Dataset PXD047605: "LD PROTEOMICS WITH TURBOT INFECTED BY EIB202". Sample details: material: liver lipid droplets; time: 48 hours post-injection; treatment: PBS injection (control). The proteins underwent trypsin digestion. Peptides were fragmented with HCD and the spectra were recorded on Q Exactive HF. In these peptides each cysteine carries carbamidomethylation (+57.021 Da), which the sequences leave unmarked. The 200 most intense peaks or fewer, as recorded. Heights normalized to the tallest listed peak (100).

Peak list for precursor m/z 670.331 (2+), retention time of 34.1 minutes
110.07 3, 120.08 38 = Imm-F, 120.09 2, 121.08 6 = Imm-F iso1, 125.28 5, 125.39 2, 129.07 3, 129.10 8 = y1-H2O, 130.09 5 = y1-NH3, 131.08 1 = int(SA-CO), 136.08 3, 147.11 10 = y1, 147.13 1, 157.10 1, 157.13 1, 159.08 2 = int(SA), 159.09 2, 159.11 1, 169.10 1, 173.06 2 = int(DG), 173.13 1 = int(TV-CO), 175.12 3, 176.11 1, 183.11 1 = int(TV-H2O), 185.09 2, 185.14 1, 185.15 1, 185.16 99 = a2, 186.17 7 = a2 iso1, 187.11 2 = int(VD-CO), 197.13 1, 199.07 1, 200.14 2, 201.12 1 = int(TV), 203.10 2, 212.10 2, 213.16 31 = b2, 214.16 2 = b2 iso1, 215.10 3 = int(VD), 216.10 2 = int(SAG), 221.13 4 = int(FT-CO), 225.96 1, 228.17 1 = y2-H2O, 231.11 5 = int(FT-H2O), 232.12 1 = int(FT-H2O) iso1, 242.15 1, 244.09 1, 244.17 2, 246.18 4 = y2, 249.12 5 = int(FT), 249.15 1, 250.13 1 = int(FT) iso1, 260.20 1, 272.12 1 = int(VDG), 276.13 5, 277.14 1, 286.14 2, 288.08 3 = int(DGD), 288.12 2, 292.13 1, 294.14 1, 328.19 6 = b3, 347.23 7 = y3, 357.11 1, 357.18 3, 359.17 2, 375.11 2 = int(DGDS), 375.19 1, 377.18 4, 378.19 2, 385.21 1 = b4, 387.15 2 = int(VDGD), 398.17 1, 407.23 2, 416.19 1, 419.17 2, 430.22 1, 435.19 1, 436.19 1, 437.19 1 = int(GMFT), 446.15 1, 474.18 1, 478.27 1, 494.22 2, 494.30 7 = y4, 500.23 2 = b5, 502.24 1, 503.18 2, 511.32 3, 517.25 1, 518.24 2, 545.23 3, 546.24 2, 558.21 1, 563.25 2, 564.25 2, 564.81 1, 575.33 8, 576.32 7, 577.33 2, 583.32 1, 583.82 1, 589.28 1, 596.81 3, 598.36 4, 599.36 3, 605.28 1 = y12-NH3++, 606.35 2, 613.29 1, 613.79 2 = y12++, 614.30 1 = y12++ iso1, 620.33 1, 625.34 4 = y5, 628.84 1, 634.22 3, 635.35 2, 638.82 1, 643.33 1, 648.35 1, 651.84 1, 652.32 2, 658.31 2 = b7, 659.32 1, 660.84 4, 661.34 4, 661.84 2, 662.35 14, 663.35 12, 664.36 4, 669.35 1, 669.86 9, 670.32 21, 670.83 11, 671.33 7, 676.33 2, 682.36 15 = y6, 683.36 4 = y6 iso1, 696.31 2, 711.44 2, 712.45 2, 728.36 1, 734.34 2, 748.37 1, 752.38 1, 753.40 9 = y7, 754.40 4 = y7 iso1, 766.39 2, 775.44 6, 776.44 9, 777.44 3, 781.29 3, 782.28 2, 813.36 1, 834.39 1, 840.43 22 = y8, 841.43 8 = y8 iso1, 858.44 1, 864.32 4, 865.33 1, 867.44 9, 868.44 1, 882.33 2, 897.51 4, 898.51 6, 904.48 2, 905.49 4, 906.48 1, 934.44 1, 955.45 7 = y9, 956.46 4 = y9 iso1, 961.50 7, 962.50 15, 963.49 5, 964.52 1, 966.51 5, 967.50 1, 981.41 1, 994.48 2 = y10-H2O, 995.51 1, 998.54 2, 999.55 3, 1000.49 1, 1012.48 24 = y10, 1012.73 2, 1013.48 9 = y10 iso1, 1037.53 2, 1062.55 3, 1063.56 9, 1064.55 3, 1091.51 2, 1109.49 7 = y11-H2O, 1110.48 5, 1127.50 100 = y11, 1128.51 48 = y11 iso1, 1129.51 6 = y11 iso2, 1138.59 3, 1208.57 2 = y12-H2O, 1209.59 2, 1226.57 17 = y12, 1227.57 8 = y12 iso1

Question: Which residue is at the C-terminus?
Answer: K, that is, lysine.

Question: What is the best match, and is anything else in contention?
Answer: IVDGDSAGMFTVK
Reliability: 99%
Further peaks fit a co-eluting peptide: GAFTGEISPAM(+15.99)IK/2 at m/z 669.35, with b2 (129.07), y2 (260.20), b3 (276.13), b4 (377.18), y3 (407.23), y4 (478.27), b6 (563.25), y5 (575.33), y6 (662.35), b7 (676.33), y7 (775.44), y8 (904.48), y9 (961.50), y10 (1062.55)